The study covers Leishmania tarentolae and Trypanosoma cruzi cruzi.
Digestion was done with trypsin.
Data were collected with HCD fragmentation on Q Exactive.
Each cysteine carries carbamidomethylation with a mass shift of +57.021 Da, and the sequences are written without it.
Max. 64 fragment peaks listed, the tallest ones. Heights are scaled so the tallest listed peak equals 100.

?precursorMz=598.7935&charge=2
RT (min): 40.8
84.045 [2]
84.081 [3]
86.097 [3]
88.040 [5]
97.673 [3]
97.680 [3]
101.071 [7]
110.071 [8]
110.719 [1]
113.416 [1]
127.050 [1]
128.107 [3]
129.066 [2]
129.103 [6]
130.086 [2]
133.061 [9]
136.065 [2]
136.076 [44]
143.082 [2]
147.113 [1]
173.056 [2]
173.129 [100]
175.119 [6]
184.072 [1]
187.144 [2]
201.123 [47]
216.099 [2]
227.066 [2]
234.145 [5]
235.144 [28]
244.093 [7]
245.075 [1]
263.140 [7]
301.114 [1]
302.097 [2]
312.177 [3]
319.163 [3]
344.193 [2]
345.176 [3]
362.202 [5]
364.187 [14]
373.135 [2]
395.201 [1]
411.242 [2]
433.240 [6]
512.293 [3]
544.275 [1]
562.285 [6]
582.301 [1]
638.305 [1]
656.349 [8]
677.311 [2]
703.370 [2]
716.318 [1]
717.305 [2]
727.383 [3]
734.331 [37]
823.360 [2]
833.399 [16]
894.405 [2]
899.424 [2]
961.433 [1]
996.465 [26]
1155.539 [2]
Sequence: TVYVGDEAQSK (prob. 99%)
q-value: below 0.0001
Protein: Actin (LtaPh_0412100, A0A640K9C6)
Position in protein: 51-61
Precursor neutral mass: 1195.572 Da
Residues the ladder does not order: T1-V2
Explained peaks: E-H2O immonium 84.045; K-NH3 immonium 84.081; D immonium 88.040; Q immonium 101.071; y1-H2O+ 129.103; y1-NH3+ 130.086; Y immonium 136.076; y1+ 147.113; GD internal 173.056; a2+ 173.129; b2+ 201.123; QS internal 216.099; DE-H2O internal 227.066; y2+ 234.145; VY-CO internal 235.144; DE internal 245.075; VY internal 263.140; GDE internal 302.097; y3-H2O+ 344.193; y3-NH3+ 345.176; y3+ 362.202; b3+ 364.187; GDEA internal 373.135; y4+ 433.240; y5-H2O+ 544.275; y5+ 562.285; y6+ 677.311; y7-H2O+ 716.318; y7-NH3+ 717.305; y7+ 734.331; y8+ 833.399; y9+ 996.465
Probably co-isolated: DQGSLHGGAAGDAGSTVHR (3+, m/z 598.28): y1+ 175.119; b2+ 244.093; b3+ 301.114; y2+ 312.177; y4+ 512.293; y6+ 656.349; y7+ 727.383; b10+ 894.405